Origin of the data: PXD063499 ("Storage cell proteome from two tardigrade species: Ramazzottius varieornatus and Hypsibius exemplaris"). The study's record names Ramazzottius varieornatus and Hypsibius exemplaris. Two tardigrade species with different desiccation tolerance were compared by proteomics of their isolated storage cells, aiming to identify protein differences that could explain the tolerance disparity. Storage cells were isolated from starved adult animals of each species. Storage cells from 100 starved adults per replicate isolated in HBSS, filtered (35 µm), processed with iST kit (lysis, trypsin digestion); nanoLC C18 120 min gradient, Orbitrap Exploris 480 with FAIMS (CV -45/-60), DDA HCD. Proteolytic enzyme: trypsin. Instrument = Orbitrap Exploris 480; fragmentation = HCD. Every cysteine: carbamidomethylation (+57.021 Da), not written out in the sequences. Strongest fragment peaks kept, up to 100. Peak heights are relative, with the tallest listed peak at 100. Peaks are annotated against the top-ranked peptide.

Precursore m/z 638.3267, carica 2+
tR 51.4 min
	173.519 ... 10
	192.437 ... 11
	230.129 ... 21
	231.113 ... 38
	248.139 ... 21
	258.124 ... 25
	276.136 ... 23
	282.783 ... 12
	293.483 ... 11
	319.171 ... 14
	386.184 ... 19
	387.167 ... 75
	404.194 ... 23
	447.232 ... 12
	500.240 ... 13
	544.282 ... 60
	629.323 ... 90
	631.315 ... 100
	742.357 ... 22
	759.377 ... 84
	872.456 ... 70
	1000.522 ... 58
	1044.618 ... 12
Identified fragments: 319.171 y3 +SGR | 447.232 y4 +Q | 544.282 y5 +P | 631.315 y6 +S | 759.377 y7 +Q | 872.456 y8 +L | 1000.522 y9 +Q | 276.136 b2 +QF | 404.194 b3 +Q | 742.357 y7-NH3 | 258.124 b2-H2O | 386.184 b3-H2O | 387.167 b3-NH3 | 248.139 a2 | 629.323 precursor-H2O++
Sequence: QFQLQSPQSGR, probability 0.99
Modified residues: none | Intensity explained: 84% | Bonds covered: 7 of 10 | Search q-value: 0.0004 | From protein: Apolipoprotein B-100 (BV898_00099, A0A1W0XEP6) | Residues: 2017-2027 | Taxon: Hypsibius exemplaris | Measured neutral mass: 1274.639 Da | Residues the ladder does not order: Q1-F2, S9-R11